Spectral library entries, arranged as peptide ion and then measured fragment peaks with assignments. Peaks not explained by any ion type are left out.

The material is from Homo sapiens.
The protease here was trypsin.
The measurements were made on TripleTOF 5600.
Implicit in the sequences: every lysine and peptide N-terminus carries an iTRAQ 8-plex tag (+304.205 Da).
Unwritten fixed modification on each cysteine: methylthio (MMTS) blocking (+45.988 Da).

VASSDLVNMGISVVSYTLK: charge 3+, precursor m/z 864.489
159.1131   16 "int(SV-CO)"
187.1069   24 "int(SV)"
303.1096   16 "int(NMG)"
316.1516   12 "int(SDL)"
404.2765   43 "b1"
451.3135   100 "y1"
564.3940   32 "y2"
764.3955   53 "b5"
828.5256   43 "y4"
877.4999   83 "b6"
915.5434   36 "y5"
976.5587   47 "b7"
1090.5835   37 "b8"
1200.7327   19 "y8"
1221.6398   16 "b9"
1460.7501   8 "b12-H2O"
Conf.: high

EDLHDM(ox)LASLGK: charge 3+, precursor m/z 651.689
110.0707   68 "Imm-H"
305.2116   17 "intact tag"
434.2510   24 "b1"
451.3191   45 "y1"
457.7312   45 "b5(2+)"
508.3392   51 "y2"
549.2759   100 "b2"
662.3702   46 "b3"
708.4548   27 "y4"
779.4879   23 "y5"
1061.4875   38 "b6"
Conf.: high

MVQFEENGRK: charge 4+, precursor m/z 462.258
101.0712   4 "Imm-Q"
102.0563   3 "Imm-E"
104.0545   4 "Imm-M"
228.1331   4 "int(VQ)"
277.1159   4 "int(FE)"
305.2108   20 "intact tag"
408.2568   14 "a1"
436.2520   100 "b1"
451.3153   8 "y1"
507.3253   5 "a2"
535.3201   20 "b2"
647.3435   4 "y8-H2O(2+)"
656.3517   7 "y8(2+)"
663.3755   7 "b3"
778.4840   6 "y4"
907.5236   7 "y5"
1018.5606   2 "y6-H2O"
1036.5748   8 "y6"
1183.6342   18 "y7"
1293.6873   2 "y8-H2O"
1294.6650   4 "y8-NH3"
Conf.: high